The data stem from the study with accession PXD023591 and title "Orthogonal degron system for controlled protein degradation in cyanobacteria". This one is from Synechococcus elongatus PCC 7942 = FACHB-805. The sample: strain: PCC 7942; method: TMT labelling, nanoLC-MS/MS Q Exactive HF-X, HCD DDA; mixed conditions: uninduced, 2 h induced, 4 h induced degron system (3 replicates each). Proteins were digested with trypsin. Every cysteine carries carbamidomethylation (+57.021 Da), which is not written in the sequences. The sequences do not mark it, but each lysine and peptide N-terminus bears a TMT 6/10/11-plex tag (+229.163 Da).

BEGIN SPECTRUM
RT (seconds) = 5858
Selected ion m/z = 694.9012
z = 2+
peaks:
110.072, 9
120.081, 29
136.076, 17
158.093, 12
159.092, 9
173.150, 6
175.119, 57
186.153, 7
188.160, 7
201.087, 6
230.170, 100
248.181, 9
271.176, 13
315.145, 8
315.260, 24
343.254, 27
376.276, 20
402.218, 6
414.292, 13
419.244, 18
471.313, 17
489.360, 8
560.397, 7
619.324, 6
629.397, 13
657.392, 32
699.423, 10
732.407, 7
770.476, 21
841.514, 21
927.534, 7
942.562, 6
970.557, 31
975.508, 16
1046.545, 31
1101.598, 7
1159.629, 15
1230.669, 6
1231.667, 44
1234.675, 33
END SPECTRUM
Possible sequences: {"LAGWLAEMLR": "very high"}
Mass error: +2.1 ppm
Measured neutral mass: 1387.788 Da
Residues whose order the peaks leave open: none
Assignments: 230.170: cleaved tag; 175.119: y1; 657.392: b4; 1046.545: y9; 970.557: b7; 343.254: b1; 315.260: a1; 841.514: b6; 770.476: b5; 419.244: y3; 471.313: b3; 975.508: y8; 414.292: b2; 629.397: a4; 271.176: y2-NH3; 158.093: y1-NH3; 159.092: imm W; 315.145: int(AGW); 732.407: y6; 1101.598: b8; 201.087: int(AE); 942.562: a7; 619.324: y5; 402.218: y3-NH3